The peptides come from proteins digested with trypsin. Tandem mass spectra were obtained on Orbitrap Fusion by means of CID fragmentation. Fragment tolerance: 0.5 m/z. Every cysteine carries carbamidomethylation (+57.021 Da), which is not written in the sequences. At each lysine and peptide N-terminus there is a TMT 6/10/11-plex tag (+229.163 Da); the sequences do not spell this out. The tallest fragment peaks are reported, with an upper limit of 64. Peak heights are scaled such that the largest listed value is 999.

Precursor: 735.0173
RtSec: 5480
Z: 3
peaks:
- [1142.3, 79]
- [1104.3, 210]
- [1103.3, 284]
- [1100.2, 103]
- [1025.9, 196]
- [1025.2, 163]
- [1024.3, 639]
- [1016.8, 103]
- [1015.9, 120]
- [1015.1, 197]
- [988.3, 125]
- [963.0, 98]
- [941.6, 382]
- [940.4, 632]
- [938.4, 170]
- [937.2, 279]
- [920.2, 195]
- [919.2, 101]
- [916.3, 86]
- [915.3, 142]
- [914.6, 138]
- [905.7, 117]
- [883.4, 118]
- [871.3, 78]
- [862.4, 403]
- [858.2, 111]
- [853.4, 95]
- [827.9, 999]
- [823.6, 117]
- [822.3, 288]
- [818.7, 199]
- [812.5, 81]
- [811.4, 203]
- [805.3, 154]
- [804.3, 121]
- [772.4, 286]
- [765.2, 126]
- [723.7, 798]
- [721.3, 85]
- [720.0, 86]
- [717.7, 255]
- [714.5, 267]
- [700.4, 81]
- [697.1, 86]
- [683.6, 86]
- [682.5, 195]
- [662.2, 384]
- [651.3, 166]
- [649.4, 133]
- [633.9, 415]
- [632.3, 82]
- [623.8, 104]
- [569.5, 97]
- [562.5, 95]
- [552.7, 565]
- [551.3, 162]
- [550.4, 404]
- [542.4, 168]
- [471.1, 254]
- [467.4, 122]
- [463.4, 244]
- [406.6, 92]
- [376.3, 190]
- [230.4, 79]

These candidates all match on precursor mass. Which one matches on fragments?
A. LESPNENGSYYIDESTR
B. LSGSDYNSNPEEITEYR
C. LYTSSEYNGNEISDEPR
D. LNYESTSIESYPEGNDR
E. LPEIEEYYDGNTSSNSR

Best fit: E
Count of matched b and y ions: 3 for A, 1 for B, 1 for C, 3 for D and 15 for E.

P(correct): 0.99
Peak annotations:
* 550.4 = y5
* 569.5 = b3
* 632.3 = y11 2+
* 633.9 = b8 2+
* 651.3 = y6
* 682.5 = b4 or b9-H2O 2+
* 697.1 = y12 2+
* 720.0 = b10 2+
* 765.2 = y7
* 811.4 = b5
* 812.5 = b5 M+1
* 822.3 = y8
* 827.9 = b12 2+
* 871.3 = b13 2+
* 914.6 = b14 2+
* 937.2 = y9
* 938.4 = y9 M+1
* 940.4 = b6
* 1015.1 = b16 2+